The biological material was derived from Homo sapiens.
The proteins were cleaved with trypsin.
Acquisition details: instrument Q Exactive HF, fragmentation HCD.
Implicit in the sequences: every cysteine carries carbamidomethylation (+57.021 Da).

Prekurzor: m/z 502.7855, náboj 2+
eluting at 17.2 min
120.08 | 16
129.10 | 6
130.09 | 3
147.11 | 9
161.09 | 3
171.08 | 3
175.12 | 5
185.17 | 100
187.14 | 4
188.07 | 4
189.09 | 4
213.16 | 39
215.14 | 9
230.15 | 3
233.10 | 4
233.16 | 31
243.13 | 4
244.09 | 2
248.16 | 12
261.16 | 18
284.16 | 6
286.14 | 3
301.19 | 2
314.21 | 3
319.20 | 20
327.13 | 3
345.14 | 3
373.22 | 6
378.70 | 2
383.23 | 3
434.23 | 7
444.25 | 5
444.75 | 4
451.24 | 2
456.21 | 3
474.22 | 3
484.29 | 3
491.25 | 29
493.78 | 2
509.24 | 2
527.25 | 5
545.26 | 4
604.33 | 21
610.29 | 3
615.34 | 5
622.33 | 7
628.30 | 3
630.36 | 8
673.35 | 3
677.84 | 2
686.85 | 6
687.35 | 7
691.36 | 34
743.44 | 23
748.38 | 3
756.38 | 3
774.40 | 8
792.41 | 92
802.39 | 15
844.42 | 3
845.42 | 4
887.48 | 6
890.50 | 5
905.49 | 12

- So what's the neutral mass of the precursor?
  1003.556 Da = 2 × (m/z − 1.00728).

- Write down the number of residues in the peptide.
  The peptide is 10 residues long.

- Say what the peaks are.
  y1 +K = 147.11 | y2 +T = 248.16 | y3 +A = 319.20 | y4 +D = 434.23 | y5 +G = 491.25 | y6 +L = 604.33 | y7 +S = 691.36 | y8 +T = 792.41 | y9 +L = 905.49 | b2 +VL = 213.16 | b3 +T = 314.21 | y1-18 = 129.10 | y1-17 = 130.09 | y2-18 = 230.15 | y3-18 = 301.19 | y5-17 = 474.22 | y7-18 = 673.35 | y8-18 = 774.40 | y9-18 = 887.48 | b4-18 = 383.23 | a2 = 185.17 | prec-18^2 = 493.78 | int. TS-28 = 161.09 | int. TS-18 = 171.08 | int. LT-28 = 187.14 | int. TS = 189.09 | int. LT = 215.14 | int. GDA = 244.09 | int. LGD = 286.14 | int. GDAT = 345.14

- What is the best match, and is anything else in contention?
  VLTSLGDATK (prob. 99%)

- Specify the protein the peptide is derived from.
  Hemoglobin subunit gamma-1 (HBG1, P69891), residues 68 to 77.